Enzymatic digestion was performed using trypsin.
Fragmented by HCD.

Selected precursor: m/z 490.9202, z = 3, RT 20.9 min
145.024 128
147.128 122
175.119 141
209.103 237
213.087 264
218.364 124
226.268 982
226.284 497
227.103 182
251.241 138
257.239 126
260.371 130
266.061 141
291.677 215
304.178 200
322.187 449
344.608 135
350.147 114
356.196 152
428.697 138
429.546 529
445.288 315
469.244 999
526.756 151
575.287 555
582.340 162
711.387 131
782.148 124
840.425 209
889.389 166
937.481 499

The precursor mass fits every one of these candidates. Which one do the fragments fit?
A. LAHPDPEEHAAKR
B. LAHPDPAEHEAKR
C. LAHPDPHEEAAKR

A (LAHPDPEEHAAKR). Matching b and y ions: 13 for A, 7 for B and 8 for C.

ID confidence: 99%
Ion assignments: y8(2+) at 469.244, y10(2+) at 575.287, y11(3+) at 429.546, y8 at 937.481, b3 at 322.187, y4 at 445.288, internal-PD at 213.087, internal-AH at 209.103, y5(2+) at 291.677, y7 at 840.425, b3-18 at 304.178, internal-PE at 227.103, b8 at 889.389, y5 at 582.340, y6(2+) at 356.196, y9(2+) at 526.756, y1 at 175.119, y6 at 711.387, internal-HPD at 350.147